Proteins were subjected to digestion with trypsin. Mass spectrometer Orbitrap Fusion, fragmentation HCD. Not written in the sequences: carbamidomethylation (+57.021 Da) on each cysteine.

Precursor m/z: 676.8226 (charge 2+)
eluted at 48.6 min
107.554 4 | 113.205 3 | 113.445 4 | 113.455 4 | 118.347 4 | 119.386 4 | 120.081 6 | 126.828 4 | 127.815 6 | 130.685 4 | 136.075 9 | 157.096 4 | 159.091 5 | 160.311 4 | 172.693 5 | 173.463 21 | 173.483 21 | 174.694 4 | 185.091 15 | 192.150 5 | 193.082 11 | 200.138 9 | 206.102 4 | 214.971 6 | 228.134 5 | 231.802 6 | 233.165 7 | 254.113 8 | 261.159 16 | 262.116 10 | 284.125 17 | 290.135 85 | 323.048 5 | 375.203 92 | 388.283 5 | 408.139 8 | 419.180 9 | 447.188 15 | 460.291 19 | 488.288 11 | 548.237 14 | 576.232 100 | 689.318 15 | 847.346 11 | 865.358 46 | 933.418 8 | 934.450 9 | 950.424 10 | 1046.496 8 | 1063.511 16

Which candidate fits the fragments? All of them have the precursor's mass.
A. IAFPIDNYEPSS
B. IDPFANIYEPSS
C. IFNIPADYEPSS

C
Series b and y, matched ions: 5 for A, 5 for B and 8 for C.

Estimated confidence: 0.99
Explained peaks: immonium F at 120.081, immonium Y at 136.075, internal PS-CO at 157.096, internal PS at 185.091, y2 at 193.082, internal NI-CO at 200.138, internal NI at 228.134, a2 at 233.165, b2 at 261.159, internal PAD at 284.125, y3 at 290.135, b3 at 375.203, internal DYE at 408.139, y4 at 419.180, internal PADY at 447.188, a4 at 460.291, b4 at 488.288, internal PADYE at 576.232, y8-H2O at 847.346, y8 at 865.358, b9 at 1063.511